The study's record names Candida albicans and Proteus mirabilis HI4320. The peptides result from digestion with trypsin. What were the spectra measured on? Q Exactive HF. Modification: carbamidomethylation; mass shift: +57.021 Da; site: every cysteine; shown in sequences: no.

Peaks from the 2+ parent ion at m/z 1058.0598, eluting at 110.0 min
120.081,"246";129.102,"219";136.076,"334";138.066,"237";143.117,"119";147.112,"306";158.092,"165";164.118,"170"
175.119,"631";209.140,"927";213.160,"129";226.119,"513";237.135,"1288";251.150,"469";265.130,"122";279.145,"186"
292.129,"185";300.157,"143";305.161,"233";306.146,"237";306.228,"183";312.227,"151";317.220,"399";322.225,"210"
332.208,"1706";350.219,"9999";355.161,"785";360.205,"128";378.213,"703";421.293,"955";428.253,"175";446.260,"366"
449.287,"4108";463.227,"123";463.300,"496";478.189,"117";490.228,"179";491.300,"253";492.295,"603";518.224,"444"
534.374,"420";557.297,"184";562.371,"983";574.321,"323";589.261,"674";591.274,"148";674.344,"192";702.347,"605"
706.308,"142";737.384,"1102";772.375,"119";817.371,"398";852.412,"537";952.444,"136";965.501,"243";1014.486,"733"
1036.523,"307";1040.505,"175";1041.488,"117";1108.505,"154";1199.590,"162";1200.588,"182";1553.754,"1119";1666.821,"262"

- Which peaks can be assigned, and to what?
  350.22 is b(3)+ | 449.29 is b(4)+ | 332.21 is b(3)-H2O+ | 237.14 is internal-HV | 1553.75 is y(13)+ | 737.38 is y(6)+ | 562.37 is b(5)+ | 421.29 is a(4)+ | 209.14 is internal-HV-CO | 355.16 is internal-PQE | 589.26 is internal-PQEYA | 702.35 is internal-PQEYAI | 852.41 is y(7)+ | 226.12 is internal-PQ | 463.30 is internal-LHVI | 251.15 is internal-LH | 518.22 is internal-PQEY | 534.37 is a(5)+ | 317.22 is y(3)+ | 446.26 is y(4)+ | 136.08 is immonium Y | 574.32 is y(5)+ | 1036.52 is y(9)+ | 147.11 is y(1)+ | 1666.82 is y(14)+ | 965.50 is y(8)+ | 129.10 is y(1)-H2O+ | 322.23 is a(3)+ | 292.13 is internal-YQ | 557.30 is y(5)-NH3+ | 1200.59 is y(10)+ iso1 | 428.25 is y(4)-H2O+ | 1199.59 is y(10)+ | 300.16 is internal-AID | 213.16 is b(2)+

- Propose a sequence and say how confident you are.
  VLHVIPQEYAIDYQEGIK
Assignment confidence: almost certain, 99%

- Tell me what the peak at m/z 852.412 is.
  At m/z 852.412: y(7)+, corresponding to the last 7 residues (DYQEGIK), charge 1+.

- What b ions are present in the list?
  b2, b3, b4 and b5.